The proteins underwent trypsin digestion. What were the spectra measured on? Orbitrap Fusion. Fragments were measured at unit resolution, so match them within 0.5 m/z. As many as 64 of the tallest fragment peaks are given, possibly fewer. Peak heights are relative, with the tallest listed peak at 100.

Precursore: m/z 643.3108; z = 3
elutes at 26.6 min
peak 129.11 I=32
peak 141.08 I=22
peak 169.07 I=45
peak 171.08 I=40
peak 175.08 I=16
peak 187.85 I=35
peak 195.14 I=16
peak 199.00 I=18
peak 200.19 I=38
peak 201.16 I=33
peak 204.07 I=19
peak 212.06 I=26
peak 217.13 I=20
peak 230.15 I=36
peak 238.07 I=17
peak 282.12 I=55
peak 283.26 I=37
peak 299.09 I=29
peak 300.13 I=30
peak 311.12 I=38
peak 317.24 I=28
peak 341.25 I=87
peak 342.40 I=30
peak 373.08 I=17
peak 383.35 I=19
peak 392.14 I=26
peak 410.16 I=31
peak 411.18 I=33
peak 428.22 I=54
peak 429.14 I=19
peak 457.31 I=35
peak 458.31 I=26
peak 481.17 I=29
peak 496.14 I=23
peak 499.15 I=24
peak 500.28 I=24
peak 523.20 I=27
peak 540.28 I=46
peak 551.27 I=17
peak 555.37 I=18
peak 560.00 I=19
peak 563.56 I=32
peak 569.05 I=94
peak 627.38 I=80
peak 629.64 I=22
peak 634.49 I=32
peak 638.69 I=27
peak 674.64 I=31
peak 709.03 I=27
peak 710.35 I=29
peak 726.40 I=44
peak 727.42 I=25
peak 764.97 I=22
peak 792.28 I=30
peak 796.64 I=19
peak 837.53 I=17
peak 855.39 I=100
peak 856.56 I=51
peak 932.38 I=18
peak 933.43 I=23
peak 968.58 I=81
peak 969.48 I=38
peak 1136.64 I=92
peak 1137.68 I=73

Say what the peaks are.
204.07 → y2 +GK
341.25 → y3 +H
540.28 → y5 +AQ
627.38 → y6 +S
726.40 → y7 +V
855.39 → y8 +E
968.58 → y9 +I
1136.64 → y11 +PA
569.05 → y11^2
217.13 → b2 +ES
792.28 → b8
481.17 → b10^2 +PA
129.11 → y1-18
523.20 → y5-17
837.53 → y8-18
560.00 → y11-18^2
300.13 → b3-18
499.15 → b5-18
428.22 → b4-18 or y8^2
727.42 → y7 M+1
969.48 → y9 M+1
1137.68 → y11 M+1

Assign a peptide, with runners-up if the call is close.
ESTQAAGM[Oxidation]PAIEVSAQHGK
Match probability: 0.99